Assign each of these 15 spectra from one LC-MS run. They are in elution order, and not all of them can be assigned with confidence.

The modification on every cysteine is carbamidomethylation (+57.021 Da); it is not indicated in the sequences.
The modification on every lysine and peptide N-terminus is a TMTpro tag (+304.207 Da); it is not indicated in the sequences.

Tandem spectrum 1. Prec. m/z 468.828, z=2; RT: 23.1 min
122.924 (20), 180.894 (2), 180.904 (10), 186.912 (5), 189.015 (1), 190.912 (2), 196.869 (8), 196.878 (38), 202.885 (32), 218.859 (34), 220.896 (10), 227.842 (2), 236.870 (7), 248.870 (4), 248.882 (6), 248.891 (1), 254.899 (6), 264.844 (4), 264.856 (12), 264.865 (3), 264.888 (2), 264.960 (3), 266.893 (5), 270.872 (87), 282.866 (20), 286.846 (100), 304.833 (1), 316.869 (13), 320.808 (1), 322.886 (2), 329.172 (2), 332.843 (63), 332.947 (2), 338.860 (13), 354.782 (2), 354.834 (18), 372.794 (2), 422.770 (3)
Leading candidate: no reliable match
Neutral mass: 935.641 Da

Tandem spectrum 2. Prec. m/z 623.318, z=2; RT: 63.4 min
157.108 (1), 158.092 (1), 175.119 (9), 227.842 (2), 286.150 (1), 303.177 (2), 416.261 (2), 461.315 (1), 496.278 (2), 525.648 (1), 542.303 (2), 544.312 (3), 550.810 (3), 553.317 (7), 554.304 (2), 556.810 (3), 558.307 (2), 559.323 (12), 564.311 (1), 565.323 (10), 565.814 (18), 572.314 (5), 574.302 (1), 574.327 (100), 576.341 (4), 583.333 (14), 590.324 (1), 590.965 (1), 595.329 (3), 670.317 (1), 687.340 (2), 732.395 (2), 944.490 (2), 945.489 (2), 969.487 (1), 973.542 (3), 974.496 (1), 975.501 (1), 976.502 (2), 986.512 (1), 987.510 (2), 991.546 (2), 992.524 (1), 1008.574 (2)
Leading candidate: RDSS[Phospho]IQR
Estimated confidence: 50%
Competing matches: RDS[Phospho]SIQR, probability 25%
Localization is not certain.
Neutral mass: 1244.621 Da
Assigned peaks for the leading candidate: y1-H2O = 157.108; y1-NH3 = 158.092; y1 = 175.119; y2-NH3 = 286.150; y2 = 303.177; y3 = 416.261; b1 = 461.315; y5-H3PO4 = 572.314; p-H3PO4 2+ = 574.327; b2 = 576.341; y6-H3PO4 = 687.340; b4-H3PO4 = 732.395; b6-H3PO4 = 973.542

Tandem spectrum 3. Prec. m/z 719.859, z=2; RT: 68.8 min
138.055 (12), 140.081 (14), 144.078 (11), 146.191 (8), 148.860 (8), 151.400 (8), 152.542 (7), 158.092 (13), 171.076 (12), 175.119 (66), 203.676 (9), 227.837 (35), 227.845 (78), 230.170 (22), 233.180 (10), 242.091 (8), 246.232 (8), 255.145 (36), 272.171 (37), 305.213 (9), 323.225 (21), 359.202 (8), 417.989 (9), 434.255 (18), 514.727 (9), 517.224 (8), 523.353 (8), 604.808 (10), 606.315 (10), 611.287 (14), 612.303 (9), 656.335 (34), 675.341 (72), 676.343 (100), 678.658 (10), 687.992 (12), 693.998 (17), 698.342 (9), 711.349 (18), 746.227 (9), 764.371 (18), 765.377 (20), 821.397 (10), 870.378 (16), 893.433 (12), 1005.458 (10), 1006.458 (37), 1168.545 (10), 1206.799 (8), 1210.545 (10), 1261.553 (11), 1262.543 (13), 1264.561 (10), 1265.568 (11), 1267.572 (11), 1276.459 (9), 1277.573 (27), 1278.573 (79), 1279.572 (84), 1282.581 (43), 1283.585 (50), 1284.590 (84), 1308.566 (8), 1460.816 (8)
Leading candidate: ESGADGASTSPR
Estimated confidence: 80%
Neutral mass: 1437.703 Da
Assigned peaks: y1-NH3 = 158.092; y1 = 175.119; y2-NH3 = 255.145; y2 = 272.171; cleaved tag = 305.213; y3 = 359.202; b1 = 434.255; y7 = 675.341; p-NH3 2+ = 711.349; b5 = 764.371; b6 = 821.397; y11 = 1005.458

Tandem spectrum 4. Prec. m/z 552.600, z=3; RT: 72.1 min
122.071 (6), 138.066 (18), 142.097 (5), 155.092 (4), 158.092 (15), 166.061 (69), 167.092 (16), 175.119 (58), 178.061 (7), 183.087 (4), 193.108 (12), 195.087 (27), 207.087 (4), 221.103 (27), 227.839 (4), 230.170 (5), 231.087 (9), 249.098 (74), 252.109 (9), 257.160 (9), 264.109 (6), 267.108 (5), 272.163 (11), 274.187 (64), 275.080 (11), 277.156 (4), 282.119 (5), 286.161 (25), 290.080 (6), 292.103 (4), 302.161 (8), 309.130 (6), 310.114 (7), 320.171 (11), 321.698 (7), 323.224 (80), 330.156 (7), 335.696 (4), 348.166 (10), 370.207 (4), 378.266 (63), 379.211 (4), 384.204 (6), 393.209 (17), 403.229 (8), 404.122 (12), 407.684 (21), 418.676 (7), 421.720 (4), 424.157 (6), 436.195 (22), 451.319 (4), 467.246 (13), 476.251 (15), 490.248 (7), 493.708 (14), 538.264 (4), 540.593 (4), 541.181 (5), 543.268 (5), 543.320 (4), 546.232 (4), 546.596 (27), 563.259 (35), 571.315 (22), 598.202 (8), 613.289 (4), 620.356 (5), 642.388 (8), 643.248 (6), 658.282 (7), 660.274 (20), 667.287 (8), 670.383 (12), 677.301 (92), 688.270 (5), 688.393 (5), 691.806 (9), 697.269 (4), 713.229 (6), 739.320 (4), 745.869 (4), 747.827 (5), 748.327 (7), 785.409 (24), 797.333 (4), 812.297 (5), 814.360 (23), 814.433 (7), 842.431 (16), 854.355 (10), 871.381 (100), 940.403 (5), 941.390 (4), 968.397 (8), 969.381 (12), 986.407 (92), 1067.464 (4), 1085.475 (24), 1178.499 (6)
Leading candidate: unknown
Neutral mass: 1654.778 Da

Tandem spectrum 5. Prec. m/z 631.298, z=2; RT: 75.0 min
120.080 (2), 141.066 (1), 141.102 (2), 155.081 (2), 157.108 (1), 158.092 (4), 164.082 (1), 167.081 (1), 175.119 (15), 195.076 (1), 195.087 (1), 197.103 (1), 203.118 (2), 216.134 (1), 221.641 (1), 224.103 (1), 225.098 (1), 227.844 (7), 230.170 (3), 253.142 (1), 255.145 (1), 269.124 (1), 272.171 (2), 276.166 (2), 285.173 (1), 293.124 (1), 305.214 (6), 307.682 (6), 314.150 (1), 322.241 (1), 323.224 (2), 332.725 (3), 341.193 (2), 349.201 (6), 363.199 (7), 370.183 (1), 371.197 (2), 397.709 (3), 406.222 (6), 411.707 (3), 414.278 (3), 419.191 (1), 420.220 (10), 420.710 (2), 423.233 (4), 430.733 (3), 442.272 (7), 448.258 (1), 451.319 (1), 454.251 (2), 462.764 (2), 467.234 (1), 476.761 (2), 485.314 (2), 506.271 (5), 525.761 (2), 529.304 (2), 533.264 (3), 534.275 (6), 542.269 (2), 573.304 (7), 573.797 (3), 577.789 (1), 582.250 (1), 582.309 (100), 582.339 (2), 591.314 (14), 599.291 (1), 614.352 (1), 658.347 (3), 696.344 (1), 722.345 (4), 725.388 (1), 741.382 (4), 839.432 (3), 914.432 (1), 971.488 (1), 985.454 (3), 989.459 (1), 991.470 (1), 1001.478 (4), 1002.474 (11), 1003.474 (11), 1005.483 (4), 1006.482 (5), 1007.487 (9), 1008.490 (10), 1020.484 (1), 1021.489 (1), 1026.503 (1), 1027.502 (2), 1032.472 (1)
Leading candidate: HSET[Phospho]FTR
Estimated confidence: 75%
Neutral mass: 1260.581 Da
Assigned peaks: Imm-F = 120.080; y1-H2O = 157.108; y1-NH3 = 158.092; y1 = 175.119; y2 = 276.166; cleaved tag = 305.214; b4-H3PO4 2+ = 371.197; a1 = 414.278; y3 = 423.233; b1 = 442.272; y4-H3PO4 = 506.271; b2 = 529.304; p-H3PO4 2+ = 582.309; b3 = 658.347; y6-H3PO4 = 722.345; b4-H3PO4 = 741.382

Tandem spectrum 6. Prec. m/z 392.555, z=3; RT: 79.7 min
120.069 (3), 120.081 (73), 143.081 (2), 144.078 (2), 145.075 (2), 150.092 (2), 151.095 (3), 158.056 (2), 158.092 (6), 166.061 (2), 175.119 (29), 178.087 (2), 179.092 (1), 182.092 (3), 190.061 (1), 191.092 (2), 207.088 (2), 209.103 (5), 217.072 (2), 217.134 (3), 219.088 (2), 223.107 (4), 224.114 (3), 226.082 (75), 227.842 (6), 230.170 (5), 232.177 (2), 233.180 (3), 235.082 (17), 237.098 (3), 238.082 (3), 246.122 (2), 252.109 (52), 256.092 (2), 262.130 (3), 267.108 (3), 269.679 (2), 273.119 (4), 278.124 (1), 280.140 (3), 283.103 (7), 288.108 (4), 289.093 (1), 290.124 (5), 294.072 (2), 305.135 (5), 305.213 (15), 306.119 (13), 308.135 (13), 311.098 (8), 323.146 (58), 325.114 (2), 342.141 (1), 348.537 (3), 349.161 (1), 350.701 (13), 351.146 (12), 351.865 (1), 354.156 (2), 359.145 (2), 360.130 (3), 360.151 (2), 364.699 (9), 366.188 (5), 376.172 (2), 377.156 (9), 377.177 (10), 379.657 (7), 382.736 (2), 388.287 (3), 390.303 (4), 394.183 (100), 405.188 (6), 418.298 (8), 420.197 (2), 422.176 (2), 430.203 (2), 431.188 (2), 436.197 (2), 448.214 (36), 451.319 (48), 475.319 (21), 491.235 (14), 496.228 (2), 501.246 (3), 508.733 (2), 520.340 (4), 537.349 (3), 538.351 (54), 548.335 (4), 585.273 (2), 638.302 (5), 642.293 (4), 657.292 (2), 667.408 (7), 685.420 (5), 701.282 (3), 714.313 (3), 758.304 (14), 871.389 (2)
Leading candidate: no confident match
Neutral mass: 1174.643 Da

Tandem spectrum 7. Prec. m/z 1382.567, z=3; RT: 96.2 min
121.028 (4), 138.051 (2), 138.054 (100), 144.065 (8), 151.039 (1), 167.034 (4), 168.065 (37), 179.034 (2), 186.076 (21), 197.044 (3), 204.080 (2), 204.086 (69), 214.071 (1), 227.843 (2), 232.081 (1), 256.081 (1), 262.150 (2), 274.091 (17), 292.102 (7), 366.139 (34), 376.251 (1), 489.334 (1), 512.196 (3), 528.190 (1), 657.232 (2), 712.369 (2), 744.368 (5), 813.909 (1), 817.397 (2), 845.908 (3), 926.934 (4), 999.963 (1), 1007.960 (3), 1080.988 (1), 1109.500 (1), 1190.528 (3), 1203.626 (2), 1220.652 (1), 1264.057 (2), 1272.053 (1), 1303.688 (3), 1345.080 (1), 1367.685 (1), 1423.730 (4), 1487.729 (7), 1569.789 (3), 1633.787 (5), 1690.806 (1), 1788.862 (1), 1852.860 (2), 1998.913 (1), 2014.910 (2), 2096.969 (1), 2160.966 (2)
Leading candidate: not identified
Neutral mass: 4144.679 Da

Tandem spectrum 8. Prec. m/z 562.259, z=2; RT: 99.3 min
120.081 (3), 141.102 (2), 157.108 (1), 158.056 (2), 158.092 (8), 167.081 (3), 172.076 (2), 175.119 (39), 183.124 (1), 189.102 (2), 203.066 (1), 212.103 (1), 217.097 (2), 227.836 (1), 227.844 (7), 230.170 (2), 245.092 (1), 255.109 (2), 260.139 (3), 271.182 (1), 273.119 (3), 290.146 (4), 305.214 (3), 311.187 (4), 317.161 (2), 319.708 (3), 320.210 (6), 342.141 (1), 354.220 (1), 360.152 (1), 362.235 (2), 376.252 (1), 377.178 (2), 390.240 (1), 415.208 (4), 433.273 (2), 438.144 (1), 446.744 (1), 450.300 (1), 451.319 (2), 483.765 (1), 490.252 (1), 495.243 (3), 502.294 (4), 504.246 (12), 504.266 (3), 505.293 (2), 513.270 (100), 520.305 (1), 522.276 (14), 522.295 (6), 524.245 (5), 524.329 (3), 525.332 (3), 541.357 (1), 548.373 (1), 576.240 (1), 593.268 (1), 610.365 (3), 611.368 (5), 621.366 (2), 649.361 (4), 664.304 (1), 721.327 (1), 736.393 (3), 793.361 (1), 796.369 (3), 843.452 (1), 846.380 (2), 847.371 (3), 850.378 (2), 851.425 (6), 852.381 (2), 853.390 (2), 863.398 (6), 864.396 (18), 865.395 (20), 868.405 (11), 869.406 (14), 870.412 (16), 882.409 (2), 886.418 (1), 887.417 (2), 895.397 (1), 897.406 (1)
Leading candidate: GAS[Phospho]FSDR
Estimated confidence: 90%
Neutral mass: 1122.503 Da | Order not shown by the fragments: none
Assigned peaks: Imm-F = 120.081; y1-H2O = 157.108; y1-NH3 = 158.092; y1 = 175.119; int(SD) = 203.066; y2-NH3 = 273.119; y2 = 290.146; cleaved tag = 305.214; y3-NH3 = 360.152; b1 = 362.235; y3 = 377.178; b2 = 433.273; b3-H3PO4 = 502.294; p-H3PO4 2+ = 513.270; y4 = 524.245; y5-H3PO4 = 593.268; b4-H3PO4 = 649.361; y6-H3PO4 = 664.304; b5-H3PO4 = 736.393; b6-H3PO4 = 851.425

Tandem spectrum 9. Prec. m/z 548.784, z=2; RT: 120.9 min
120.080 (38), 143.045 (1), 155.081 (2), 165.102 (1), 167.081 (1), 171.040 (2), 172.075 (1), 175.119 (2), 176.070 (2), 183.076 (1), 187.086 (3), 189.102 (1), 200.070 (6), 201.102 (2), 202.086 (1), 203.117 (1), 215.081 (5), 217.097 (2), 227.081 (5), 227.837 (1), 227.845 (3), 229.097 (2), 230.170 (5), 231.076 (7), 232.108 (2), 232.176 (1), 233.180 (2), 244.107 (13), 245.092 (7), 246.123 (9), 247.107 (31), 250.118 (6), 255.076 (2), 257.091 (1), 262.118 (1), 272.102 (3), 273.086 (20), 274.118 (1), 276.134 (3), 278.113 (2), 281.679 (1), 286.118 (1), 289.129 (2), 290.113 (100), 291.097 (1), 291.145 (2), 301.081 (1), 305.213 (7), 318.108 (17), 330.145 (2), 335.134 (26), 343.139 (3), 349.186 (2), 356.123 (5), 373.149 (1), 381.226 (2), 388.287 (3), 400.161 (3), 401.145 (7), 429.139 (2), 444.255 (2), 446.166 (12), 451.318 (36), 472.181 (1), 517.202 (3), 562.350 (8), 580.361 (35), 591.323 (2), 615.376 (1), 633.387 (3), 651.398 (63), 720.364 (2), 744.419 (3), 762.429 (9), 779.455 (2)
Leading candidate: unknown
Neutral mass: 1095.553 Da

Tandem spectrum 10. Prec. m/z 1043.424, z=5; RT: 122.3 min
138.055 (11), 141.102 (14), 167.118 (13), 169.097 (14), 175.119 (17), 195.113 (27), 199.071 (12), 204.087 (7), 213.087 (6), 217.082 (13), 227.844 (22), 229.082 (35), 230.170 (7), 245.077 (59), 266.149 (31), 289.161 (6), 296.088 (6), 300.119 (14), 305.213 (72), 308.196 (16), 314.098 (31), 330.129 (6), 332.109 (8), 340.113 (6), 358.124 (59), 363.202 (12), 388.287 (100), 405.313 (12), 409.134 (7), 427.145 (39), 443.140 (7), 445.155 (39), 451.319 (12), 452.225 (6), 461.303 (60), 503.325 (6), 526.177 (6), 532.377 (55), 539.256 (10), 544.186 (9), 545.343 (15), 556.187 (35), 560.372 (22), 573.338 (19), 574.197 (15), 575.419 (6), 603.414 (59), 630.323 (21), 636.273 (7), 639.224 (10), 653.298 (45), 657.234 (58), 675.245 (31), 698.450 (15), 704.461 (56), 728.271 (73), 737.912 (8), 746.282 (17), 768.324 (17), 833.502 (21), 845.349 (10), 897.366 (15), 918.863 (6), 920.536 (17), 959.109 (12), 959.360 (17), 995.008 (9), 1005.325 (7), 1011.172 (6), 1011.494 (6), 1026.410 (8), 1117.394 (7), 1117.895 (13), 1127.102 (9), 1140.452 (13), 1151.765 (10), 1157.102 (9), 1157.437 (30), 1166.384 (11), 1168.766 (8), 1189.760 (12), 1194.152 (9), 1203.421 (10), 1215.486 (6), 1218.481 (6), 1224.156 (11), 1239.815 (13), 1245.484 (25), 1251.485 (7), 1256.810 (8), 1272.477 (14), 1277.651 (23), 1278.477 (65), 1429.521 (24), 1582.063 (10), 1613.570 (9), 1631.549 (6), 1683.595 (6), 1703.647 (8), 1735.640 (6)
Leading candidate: no reliable match
Neutral mass: 5212.084 Da

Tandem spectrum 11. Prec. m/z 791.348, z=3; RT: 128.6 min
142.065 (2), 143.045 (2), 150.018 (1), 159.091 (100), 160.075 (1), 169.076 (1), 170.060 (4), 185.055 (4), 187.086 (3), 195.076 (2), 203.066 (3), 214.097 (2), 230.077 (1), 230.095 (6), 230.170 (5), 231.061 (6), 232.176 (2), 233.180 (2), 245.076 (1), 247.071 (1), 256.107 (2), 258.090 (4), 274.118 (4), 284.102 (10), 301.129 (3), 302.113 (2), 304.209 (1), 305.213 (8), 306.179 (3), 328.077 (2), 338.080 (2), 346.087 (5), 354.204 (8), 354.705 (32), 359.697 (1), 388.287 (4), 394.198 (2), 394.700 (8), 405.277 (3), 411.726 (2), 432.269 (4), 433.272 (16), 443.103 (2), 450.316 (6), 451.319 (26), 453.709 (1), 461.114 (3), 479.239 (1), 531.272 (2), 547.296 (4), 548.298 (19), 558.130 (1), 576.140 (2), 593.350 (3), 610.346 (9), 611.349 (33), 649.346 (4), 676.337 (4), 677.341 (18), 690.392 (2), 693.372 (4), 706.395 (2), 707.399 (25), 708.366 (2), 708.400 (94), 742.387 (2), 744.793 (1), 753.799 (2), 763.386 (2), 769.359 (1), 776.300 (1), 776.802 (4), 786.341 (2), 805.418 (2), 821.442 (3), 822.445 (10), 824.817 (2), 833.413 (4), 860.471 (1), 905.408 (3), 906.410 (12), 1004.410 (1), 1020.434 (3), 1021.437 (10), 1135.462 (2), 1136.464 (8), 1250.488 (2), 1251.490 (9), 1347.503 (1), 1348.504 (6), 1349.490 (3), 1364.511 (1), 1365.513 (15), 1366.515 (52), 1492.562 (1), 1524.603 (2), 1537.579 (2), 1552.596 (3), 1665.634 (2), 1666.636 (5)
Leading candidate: no peptide assigned
Neutral mass: 2371.022 Da
Part of the spectrum fits: QDENDDDDDWNPCK [z=3] - y1 = 451.319; b2 = 548.298; y2 = 611.349; b3 = 677.341; y3 = 708.400; y4 = 822.445; b5 = 906.410; b6 = 1021.437; b7 = 1136.464; b8 = 1251.490; b9 = 1366.515; b10 = 1552.596; b11 = 1666.636

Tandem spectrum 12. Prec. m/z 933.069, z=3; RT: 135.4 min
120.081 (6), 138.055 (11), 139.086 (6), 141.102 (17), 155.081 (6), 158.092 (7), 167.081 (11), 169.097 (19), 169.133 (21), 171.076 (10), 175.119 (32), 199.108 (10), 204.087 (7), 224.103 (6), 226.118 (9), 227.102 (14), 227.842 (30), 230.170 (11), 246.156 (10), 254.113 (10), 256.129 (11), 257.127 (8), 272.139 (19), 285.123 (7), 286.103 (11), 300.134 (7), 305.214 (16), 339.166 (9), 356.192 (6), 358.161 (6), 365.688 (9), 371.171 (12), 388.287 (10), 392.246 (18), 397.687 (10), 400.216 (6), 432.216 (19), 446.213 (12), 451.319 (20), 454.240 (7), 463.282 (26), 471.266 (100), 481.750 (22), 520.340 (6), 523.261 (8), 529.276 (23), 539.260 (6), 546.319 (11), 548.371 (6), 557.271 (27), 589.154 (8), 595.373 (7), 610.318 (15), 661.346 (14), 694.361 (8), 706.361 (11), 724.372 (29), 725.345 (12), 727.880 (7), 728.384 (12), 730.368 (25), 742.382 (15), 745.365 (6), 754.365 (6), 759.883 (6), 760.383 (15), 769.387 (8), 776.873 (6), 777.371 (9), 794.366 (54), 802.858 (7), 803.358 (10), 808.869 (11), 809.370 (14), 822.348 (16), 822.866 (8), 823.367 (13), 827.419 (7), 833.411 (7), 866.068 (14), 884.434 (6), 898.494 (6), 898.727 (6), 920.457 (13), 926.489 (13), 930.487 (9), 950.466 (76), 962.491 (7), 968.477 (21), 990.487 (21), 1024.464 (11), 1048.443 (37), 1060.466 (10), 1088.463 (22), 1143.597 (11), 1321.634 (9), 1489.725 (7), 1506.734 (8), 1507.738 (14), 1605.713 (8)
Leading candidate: no reliable match
Neutral mass: 2796.185 Da

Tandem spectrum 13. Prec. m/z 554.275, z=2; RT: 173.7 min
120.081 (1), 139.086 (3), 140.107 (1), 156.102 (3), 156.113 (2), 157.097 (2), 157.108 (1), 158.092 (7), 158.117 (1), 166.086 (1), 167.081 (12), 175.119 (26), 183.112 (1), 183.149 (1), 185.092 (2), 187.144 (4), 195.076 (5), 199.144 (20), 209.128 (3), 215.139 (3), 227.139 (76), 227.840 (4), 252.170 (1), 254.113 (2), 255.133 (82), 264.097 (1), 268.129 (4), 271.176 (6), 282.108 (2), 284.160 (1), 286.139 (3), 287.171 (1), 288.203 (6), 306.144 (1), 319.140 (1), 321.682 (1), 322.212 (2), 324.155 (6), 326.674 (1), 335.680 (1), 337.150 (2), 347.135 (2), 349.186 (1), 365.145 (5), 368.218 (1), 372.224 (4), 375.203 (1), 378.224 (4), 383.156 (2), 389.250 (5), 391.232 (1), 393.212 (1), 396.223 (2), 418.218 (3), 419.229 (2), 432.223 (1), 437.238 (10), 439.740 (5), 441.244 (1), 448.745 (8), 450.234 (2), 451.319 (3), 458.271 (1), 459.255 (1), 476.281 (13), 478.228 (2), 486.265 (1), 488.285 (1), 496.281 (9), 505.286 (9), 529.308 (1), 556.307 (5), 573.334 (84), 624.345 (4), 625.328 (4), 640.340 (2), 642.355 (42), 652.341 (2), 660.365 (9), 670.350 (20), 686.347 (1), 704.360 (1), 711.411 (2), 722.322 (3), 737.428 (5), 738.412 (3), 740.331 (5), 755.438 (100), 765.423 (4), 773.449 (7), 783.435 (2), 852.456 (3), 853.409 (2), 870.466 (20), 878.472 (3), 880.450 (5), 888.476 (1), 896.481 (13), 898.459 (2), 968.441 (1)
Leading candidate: unassigned
Neutral mass: 1106.535 Da

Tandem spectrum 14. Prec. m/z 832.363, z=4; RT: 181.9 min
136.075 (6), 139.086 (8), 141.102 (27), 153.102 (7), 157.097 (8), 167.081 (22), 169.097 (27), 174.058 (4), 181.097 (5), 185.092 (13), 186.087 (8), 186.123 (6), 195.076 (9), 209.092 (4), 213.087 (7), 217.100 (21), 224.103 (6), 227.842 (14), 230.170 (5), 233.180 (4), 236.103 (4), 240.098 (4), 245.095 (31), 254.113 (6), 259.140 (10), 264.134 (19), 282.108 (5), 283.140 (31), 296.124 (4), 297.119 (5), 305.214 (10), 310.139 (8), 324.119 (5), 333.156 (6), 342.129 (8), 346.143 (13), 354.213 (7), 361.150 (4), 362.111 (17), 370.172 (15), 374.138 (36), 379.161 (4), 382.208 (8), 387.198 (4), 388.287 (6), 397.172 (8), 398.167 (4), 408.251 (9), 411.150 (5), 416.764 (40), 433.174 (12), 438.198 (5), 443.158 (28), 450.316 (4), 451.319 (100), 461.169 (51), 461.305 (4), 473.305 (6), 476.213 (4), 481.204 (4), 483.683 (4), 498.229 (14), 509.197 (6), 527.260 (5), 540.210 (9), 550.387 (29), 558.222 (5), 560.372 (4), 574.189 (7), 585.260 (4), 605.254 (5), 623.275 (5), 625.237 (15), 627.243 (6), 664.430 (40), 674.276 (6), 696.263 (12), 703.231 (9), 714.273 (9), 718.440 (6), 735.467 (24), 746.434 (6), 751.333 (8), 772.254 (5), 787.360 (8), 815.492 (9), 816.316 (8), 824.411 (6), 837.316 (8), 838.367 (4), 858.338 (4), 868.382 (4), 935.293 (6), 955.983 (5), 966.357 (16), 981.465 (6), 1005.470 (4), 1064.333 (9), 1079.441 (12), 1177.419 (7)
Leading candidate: unidentified
Neutral mass: 3325.423 Da

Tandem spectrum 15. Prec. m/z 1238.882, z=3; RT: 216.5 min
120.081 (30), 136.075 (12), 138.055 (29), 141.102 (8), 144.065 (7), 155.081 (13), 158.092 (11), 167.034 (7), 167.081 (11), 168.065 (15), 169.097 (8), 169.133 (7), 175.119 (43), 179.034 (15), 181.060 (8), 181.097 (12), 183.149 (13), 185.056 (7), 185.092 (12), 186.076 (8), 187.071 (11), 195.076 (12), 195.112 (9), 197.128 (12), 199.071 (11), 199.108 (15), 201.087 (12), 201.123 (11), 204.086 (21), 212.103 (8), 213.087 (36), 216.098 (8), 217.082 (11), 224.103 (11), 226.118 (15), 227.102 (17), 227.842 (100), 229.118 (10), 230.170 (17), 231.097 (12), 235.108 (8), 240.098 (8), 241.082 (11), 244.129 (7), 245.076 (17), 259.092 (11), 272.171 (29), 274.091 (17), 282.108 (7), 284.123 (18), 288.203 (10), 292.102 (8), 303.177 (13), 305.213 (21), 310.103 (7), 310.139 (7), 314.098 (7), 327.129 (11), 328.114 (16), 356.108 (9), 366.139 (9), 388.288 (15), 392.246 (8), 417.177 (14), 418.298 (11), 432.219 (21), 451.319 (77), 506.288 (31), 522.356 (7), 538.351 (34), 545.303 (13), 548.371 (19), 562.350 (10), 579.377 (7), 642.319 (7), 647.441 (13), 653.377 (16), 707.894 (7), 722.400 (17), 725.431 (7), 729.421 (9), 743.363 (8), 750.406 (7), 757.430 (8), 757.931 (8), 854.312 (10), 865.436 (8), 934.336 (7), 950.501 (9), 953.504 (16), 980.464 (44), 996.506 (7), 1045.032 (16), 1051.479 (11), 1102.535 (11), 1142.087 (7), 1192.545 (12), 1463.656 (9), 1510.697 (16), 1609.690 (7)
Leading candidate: no confident match
Neutral mass: 3713.624 Da

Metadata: The sample analysed here came from Homo sapiens. Recorded for this sample: method: TMTpro 18-plex, Orbitrap HCD MS2. Protein digestion was performed with trypsin. The spectra were recorded with HCD fragmentation.